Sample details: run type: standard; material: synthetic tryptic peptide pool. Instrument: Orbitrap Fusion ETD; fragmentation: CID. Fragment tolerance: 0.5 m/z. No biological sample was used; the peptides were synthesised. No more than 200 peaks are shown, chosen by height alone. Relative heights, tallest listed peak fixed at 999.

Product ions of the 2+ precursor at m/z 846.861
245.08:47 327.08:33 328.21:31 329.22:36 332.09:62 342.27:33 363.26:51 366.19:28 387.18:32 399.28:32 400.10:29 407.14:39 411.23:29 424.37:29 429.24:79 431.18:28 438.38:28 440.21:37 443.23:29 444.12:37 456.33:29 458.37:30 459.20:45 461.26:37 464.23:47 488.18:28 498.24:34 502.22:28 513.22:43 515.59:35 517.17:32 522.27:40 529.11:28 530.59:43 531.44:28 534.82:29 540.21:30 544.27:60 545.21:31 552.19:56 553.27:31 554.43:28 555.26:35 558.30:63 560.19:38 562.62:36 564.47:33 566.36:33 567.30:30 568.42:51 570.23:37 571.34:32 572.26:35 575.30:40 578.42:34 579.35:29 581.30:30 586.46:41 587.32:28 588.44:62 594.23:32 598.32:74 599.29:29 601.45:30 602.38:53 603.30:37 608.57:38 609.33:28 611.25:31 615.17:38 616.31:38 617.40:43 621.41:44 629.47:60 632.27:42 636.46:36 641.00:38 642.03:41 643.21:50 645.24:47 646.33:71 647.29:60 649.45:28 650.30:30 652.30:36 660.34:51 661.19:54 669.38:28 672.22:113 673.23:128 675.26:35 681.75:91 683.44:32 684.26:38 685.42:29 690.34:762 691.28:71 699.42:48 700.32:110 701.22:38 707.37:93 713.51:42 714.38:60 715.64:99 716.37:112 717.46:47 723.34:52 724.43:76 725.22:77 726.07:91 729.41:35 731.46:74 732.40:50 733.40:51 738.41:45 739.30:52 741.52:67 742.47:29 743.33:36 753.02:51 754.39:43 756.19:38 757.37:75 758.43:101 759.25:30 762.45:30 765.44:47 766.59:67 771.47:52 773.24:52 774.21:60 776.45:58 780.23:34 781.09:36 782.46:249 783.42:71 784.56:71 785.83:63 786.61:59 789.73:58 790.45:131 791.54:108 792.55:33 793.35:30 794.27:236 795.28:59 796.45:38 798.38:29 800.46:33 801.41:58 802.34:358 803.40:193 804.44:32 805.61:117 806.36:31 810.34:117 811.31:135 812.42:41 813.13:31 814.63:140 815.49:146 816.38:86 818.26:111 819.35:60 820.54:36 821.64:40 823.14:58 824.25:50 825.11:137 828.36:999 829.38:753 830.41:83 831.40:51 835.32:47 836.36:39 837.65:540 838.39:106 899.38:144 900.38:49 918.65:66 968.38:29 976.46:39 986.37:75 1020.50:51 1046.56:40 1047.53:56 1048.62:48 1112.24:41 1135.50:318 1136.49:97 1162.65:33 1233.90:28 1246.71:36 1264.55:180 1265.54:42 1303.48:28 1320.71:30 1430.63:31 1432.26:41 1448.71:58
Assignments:
mz,ion
245.08,y2 +PE
332.09,y3 +S
429.24,y4 +P
558.30,y5 +E
673.23,y6 +D
802.34,y7 +E
899.38,y8 +P
986.37,y9 +S
407.14,b3 +YSR
544.27,b4 +H
707.37,b5 +Y
794.27,b6 +S
1020.50,b8 +PE
1135.50,b9 +D
1264.55,b10 +E
1448.71,b12 +PS
411.23,y4-18
968.38,y9-18
690.34,b5-17
1430.63,b12-18
837.65,prec-18^2
691.28,b5-17 13C
795.28,b6 13C
803.40,y7 13C
900.38,y8 13C
1136.49,b9 13C
1265.54,b10 13C
Hits: {"YSRHYSPEDEPSPE": "99%"}
Molecular formula: C73H101N19O28 | Matched intensity: 27% | Bonds covered: 10 of 13 | Observed mass: 1691.707 Da | Termini: one end was not made by the enzyme